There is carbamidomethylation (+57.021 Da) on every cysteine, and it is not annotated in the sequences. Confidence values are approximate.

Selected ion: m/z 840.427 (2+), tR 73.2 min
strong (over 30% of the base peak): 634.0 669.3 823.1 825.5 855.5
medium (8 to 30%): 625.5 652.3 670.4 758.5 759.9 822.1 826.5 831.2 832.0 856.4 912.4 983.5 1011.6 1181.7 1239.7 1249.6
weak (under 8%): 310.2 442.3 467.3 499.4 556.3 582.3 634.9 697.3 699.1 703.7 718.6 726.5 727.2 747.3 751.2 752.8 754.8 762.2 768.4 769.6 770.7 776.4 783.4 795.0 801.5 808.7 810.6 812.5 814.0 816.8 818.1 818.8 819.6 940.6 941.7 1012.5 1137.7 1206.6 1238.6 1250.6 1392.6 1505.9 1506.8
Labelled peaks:
y4: 442.3
y13^2+: 634.0
y7-17: 652.3
y7: 669.3
y7 13C: 670.4
y8: 768.4
y9: 825.5
y9 13C: 826.5
prec-18^2+: 831.2
b9: 855.5
b9 13C: 856.4
b10: 912.4
y10: 940.6
y10 13C: 941.7
a11: 983.5
b11: 1011.6
b11 13C: 1012.5
b13: 1181.7
b14: 1238.6
b16: 1392.6
y16-17: 1506.8
Proposed peptide: GVAGEP[Oxidation]GRDGVP[Oxidation]GGPGLR
Match confidence: 70%
Observed mass: 1678.839 Da

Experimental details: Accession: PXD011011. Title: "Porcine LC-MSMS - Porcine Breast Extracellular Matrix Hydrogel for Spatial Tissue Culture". Species: Sus scrofa domesticus. Sample details: material: decellularized breast fatty tissue extracellular matrix. Proteins were digested with trypsin. Spectrometer: LTQ Orbitrap Elite. Fragment tolerance: 0.5 m/z.